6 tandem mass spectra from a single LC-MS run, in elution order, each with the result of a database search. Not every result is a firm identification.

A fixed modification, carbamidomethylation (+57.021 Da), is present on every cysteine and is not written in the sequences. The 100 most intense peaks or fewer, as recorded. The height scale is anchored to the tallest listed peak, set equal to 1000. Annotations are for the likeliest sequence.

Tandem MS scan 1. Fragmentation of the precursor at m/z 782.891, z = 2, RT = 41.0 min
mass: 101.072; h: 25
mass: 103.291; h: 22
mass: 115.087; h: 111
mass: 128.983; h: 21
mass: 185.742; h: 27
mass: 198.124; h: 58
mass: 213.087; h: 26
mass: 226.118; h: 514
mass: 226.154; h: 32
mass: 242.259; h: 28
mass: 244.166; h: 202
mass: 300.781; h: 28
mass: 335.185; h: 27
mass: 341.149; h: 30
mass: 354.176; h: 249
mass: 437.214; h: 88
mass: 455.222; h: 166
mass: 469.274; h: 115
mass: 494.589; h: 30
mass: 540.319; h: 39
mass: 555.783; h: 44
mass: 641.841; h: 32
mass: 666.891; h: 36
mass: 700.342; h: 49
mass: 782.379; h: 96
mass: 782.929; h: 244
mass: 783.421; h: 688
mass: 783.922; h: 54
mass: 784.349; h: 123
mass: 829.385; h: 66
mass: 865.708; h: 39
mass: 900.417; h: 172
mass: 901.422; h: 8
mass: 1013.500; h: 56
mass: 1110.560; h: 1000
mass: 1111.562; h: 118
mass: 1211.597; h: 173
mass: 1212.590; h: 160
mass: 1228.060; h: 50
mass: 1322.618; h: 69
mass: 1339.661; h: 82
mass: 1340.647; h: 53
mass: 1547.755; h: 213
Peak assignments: 244.166 -> y(2) +PK, 469.274 -> y(4) +PQ, 540.319 -> y(5) +A, 700.342 -> y(6) +C, 829.385 -> y(7) +E, 900.417 -> y(8) +A, 1013.500 -> y(9) +I, 1110.560 -> y(10) +P, 555.783 -> y(10)++, 1211.597 -> y(11) +T, 1339.661 -> y(12) +Q, 226.118 -> b(2) +PQ, 354.176 -> b(3) +Q, 455.222 -> b(4) +T, 226.154 -> y(2)-H2O, 1322.618 -> y(12)-NH3, 437.214 -> b(4)-H2O, 198.124 -> a(2), 101.072 -> Q immonium, 901.422 -> y(8) isotope, 1111.562 -> y(10) isotope
Peptide: PQQTPIAECAPQPK (firm, 99%)
Explained intensity: 61%
Neutral mass: 1563.767 Da

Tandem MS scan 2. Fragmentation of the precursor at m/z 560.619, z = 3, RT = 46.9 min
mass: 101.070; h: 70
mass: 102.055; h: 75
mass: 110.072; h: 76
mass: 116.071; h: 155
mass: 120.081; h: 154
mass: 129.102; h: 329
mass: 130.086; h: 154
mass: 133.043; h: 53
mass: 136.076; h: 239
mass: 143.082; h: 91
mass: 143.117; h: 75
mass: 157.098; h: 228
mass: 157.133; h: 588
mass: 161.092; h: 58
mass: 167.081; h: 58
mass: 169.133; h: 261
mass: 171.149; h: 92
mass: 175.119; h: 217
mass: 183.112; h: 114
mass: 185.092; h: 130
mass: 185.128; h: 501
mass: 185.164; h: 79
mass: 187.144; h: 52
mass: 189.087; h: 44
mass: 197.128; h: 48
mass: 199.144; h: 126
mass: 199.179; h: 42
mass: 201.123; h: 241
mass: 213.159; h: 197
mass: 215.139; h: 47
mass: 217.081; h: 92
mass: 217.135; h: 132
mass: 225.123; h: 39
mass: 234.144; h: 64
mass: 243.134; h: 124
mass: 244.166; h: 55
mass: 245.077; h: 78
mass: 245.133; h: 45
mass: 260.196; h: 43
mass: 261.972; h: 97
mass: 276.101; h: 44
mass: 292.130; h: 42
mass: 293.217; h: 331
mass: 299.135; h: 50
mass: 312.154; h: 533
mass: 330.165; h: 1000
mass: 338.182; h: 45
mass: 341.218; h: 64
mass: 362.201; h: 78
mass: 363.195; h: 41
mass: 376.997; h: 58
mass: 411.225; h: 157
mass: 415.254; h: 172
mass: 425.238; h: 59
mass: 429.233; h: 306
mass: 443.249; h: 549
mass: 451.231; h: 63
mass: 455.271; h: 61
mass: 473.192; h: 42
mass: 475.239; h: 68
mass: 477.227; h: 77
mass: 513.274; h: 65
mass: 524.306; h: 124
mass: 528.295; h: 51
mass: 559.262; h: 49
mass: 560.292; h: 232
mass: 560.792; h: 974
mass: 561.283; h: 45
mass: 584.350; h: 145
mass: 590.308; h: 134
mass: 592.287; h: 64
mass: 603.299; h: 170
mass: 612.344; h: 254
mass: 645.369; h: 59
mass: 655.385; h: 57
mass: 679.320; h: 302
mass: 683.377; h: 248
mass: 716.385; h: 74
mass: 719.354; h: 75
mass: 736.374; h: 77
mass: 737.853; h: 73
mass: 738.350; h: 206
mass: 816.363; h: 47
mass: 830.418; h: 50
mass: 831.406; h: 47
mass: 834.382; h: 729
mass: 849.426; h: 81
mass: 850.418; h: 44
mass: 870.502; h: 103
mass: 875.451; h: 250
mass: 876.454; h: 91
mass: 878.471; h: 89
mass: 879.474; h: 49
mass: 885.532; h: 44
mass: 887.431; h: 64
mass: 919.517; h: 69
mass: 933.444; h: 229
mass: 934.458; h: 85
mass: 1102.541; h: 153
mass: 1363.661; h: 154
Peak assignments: 234.144 -> y(2) +SK, 592.287 -> y(6), 679.320 -> y(7) +S, 849.426 -> y(9) +GI, 513.274 -> b(5), 612.344 -> b(6) +V, 683.377 -> b(7) +A, 830.418 -> b(8) +M[+15.9949], 887.431 -> b(9) +G, 129.102 -> y(1)-H2O, 130.086 -> y(1)-NH3, 831.406 -> y(9)-H2O, 584.350 -> a(6), 655.385 -> a(7)
Peptide: RADIGVAM[+15.9949]GISGSDVSK as its M+1 isotope (good, 90%)
Explained intensity: 13%
Neutral mass: 1678.835 Da (M+1 peak)

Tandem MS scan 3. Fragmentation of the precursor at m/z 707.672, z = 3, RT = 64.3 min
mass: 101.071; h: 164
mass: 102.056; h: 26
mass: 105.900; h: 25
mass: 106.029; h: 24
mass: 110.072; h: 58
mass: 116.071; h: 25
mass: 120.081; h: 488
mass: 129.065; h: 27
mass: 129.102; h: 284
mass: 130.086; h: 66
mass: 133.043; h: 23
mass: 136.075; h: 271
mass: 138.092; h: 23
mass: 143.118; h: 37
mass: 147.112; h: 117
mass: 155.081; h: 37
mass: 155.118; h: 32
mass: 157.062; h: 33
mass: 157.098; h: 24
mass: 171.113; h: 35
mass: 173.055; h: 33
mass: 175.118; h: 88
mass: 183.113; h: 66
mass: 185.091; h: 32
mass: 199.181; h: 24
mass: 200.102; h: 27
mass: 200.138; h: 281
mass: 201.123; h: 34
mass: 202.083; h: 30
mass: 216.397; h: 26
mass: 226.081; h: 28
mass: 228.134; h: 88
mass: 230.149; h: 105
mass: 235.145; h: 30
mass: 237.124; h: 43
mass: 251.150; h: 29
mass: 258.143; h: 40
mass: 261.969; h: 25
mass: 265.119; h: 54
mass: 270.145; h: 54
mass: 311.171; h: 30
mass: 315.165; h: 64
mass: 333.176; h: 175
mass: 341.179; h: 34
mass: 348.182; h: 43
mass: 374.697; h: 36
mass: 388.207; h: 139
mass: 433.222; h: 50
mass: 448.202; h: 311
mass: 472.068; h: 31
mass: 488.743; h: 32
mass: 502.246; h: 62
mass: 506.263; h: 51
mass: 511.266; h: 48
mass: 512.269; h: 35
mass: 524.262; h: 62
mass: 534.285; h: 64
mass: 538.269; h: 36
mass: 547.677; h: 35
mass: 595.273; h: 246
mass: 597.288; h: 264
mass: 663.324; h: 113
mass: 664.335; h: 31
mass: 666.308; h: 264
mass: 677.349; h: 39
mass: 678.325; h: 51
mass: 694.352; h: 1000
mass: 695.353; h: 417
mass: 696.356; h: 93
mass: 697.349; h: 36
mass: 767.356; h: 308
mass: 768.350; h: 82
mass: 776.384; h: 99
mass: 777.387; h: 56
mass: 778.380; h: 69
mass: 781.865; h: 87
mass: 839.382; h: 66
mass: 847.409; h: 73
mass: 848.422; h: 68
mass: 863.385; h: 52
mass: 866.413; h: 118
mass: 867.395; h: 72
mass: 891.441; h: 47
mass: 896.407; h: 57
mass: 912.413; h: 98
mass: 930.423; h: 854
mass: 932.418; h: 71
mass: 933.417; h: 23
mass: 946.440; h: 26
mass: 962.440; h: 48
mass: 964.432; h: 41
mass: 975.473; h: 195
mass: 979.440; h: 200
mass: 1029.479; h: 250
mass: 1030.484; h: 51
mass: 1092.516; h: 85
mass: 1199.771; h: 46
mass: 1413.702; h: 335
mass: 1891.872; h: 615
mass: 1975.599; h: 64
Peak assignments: 147.112 -> y(1) +K, 333.176 -> y(3) +GE, 448.202 -> y(4) +N[+0.9840], 595.273 -> y(5) +F, 666.308 -> y(6) +A, 767.356 -> y(7) +T, 930.423 -> y(8) +Y, 1029.479 -> y(9) +V, 1891.872 -> y(17), 946.440 -> y(17)++, 230.149 -> b(2) +TK, 506.263 -> b(4) +EF, 664.335 -> b(6) +SA, 778.380 -> b(7) +N, 979.440 -> b(9) +SN, 1092.516 -> b(10) +L, 129.102 -> y(1)-H2O, 130.086 -> y(1)-NH3, 258.143 -> y(2)-H2O, 315.165 -> y(3)-H2O, 912.413 -> y(8)-H2O, 663.324 -> y(12)-H2O++, 341.179 -> b(3)-H2O, 173.055 -> int N[+0.9840]G, 200.138 -> int NL-CO, 202.083 -> int NS, 228.134 -> int NL, 237.124 -> int YT-CO, 265.119 -> int YT, 102.056 -> E immonium, 120.081 -> F immonium, 136.075 -> Y immonium, 1030.484 -> y(9) isotope
Peptide: TKEFSANSNLVYTAFN[+0.9840]GEK (firm, 99%)
Explained intensity: 52%
Neutral mass: 2119.994 Da

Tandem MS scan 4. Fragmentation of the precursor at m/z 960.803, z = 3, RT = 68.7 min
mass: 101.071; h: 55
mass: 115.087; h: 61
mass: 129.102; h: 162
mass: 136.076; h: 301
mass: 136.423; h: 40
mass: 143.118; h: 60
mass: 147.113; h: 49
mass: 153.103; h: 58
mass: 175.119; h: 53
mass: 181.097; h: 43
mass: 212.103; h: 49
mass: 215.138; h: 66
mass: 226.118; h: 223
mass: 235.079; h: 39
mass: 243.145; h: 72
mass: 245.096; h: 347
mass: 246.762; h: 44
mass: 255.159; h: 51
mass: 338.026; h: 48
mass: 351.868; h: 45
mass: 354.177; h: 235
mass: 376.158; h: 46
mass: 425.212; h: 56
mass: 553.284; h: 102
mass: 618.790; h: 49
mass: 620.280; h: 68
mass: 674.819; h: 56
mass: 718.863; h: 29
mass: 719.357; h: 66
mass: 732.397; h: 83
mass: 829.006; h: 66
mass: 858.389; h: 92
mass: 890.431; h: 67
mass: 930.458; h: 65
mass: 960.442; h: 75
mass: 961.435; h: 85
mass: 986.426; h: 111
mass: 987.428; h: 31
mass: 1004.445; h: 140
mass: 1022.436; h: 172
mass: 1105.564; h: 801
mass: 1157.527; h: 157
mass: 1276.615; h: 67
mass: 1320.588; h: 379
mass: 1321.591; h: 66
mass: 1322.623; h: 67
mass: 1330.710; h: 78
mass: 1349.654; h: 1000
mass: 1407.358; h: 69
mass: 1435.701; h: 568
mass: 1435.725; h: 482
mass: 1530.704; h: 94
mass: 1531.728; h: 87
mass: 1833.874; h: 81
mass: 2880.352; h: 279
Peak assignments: 175.119 -> y(1) +R, 1105.564 -> y(9), 553.284 -> y(9)++, 1349.654 -> y(11) +PM[+15.9949], 890.431 -> y(15)++, 858.389 -> b(7), 1157.527 -> b(10) +EIG, 1320.588 -> b(11) +Y, 101.071 -> Q immonium, 136.076 -> Y immonium, 1321.591 -> b(11) isotope
Peptide: RQIEESDEIGYPLPM[+15.9949]PNYTVVEQR as its M+1 isotope (fair, 75%); alternatively RQIEESDEIGYPLP[+15.9949]MPNYTVVEQR as its M+1 isotope (speculative, 15%)
These differ only in where the modification sits.
Neutral mass: 2879.387 Da (M+1 peak)

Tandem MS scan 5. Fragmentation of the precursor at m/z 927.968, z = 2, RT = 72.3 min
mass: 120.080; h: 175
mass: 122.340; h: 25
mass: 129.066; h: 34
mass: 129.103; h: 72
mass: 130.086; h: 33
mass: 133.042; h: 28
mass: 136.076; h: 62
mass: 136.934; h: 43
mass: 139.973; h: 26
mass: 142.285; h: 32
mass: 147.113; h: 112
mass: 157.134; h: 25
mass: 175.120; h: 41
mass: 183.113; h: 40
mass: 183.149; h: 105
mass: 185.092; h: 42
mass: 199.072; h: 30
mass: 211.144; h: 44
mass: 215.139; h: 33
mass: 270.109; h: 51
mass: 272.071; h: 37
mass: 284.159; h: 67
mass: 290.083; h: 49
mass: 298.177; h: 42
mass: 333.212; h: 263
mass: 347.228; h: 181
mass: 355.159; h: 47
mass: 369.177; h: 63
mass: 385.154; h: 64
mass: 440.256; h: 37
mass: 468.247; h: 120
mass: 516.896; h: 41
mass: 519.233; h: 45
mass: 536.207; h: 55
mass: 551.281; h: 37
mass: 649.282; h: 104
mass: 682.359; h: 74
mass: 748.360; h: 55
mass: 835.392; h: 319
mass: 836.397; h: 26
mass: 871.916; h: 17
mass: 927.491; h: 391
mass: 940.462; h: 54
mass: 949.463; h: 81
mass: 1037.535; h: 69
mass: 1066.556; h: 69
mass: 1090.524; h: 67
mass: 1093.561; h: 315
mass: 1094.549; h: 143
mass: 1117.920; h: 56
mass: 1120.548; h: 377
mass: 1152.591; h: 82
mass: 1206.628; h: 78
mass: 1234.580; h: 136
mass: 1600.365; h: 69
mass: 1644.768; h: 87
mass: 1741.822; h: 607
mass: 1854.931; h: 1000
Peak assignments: 147.113 -> y(1) +K, 347.228 -> y(3) +SL, 1093.561 -> y(10), 1206.628 -> y(11) +I, 1644.768 -> y(15), 1741.822 -> y(16) +P, 211.144 -> b(2) +LP, 298.177 -> b(3) +S, 649.282 -> b(6) +STM[+31.9898], 129.103 -> y(1)-H2O, 130.086 -> y(1)-NH3, 468.247 -> b(5)-H2O, 183.149 -> a(2), 120.080 -> F immonium
Peptide: LPSSTM[+31.9898]IGGDQEFLSLK (tentative, 40%)
Neutral mass: 1853.921 Da

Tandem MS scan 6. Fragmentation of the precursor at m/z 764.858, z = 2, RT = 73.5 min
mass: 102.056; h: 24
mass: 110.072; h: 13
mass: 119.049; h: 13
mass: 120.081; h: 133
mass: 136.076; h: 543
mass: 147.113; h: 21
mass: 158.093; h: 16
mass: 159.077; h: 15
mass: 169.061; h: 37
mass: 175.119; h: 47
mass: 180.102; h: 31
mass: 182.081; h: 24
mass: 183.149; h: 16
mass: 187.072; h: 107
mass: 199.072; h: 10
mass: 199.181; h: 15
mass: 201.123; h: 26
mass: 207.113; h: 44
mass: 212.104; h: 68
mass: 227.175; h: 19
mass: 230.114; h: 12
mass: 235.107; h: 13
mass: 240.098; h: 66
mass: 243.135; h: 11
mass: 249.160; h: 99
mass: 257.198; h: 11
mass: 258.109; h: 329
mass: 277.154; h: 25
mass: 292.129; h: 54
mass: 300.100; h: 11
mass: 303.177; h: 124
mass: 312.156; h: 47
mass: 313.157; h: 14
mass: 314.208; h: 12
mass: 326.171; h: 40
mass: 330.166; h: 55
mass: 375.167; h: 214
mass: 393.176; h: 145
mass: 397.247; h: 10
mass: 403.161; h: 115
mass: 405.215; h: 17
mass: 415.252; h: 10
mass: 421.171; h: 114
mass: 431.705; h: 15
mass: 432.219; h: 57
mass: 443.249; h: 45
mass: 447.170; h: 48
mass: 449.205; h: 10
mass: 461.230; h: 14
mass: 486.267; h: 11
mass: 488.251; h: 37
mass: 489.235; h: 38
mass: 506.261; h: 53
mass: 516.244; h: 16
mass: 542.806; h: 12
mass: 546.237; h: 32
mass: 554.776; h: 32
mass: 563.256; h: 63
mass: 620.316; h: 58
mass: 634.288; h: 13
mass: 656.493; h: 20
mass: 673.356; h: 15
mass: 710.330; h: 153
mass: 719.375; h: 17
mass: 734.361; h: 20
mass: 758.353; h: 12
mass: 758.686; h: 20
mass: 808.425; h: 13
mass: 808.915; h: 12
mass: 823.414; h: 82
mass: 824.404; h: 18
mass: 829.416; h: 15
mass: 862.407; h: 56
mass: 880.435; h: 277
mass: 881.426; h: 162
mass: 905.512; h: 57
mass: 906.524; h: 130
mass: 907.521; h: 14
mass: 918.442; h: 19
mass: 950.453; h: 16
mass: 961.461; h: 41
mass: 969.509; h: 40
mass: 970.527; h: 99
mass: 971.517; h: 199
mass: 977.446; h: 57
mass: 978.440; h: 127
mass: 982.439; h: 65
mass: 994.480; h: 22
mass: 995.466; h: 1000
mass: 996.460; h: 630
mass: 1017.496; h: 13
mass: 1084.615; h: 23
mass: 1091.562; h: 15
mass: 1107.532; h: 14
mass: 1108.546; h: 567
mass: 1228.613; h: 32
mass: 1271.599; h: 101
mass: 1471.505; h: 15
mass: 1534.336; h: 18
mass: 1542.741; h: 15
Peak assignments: 175.119 -> y(1) +R, 303.177 -> y(3) +GA, 432.219 -> y(4) +E, 563.256 -> y(5) +M, 710.330 -> y(6) +F, 823.414 -> y(7) +L, 880.435 -> y(8) +G, 995.466 -> y(9) +N[+0.9840], 1108.546 -> y(10) +I, 554.776 -> y(10)++, 1271.599 -> y(11) +Y, 187.072 -> b(2) +EG, 258.109 -> b(3) +A, 421.171 -> b(4) +Y, 158.093 -> y(1)-NH3, 546.237 -> y(5)-NH3, 977.446 -> y(9)-H2O, 978.440 -> y(9)-NH3, 489.235 -> y(9)-H2O++, 169.061 -> b(2)-H2O, 240.098 -> b(3)-H2O, 403.161 -> b(4)-H2O, 516.244 -> b(5)-H2O, 102.056 -> a(1), 159.077 -> a(2), 230.114 -> a(3), 393.176 -> a(4), 207.113 -> int AY-CO, 235.107 -> int AY, 249.160 -> int YI-CO, 277.154 -> int YI, 292.129 -> int GAY, 405.215 -> int GAYI, 449.205 -> int YIN[+0.9840]G, 120.081 -> F immonium, 136.076 -> Y immonium
Peptide: EGAYIN[+0.9840]GLFMEGAR (firm, 98%)
Explained intensity: 62%
Neutral mass: 1527.701 Da

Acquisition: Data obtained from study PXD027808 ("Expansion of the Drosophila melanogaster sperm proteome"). Sample origin: Drosophila melanogaster. Sample conditions: strain: w1118; material: sperm from seminal vesicles; time: 7 days old; medium: cornmeal medium. The proteins underwent trypsin digestion. Spectra were acquired on Q Exactive.